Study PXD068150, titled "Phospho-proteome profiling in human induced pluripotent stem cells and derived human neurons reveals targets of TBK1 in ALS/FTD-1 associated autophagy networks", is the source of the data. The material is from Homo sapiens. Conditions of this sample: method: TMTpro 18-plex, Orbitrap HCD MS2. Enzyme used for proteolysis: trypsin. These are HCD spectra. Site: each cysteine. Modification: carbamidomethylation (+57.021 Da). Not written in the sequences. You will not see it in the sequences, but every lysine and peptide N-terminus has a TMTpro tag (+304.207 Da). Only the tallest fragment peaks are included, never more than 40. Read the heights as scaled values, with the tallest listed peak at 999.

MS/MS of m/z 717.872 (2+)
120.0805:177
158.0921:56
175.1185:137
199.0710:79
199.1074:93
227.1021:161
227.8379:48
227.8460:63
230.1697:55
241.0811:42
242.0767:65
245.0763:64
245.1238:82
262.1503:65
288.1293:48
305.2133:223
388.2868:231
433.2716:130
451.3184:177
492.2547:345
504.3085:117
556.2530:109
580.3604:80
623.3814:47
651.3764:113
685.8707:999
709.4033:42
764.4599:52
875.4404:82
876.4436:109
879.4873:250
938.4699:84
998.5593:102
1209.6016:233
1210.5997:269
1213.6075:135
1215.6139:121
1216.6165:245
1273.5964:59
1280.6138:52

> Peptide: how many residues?
9 residues.

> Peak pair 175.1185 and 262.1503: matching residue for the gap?
For a gap of 87.0318, the match is serine (S), with residue mass 87.0320.

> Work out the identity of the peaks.
120.0805 -> F immonium, 158.0921 -> y1-NH3, 175.1185 -> y1, 245.1238 -> y2-NH3, 262.1503 -> y2, 305.2133 -> intact tag, 433.2716 -> b1, 492.2547 -> y4-CH4SO, 504.3085 -> b2, 556.2530 -> y4, 623.3814 -> a3, 651.3764 -> b3, 685.8707 -> p-CH4SO++, 764.4599 -> b4, 879.4873 -> b5, 938.4699 -> y8-CH4SO

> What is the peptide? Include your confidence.
QAFIDFM[Oxidation]SR (0.99)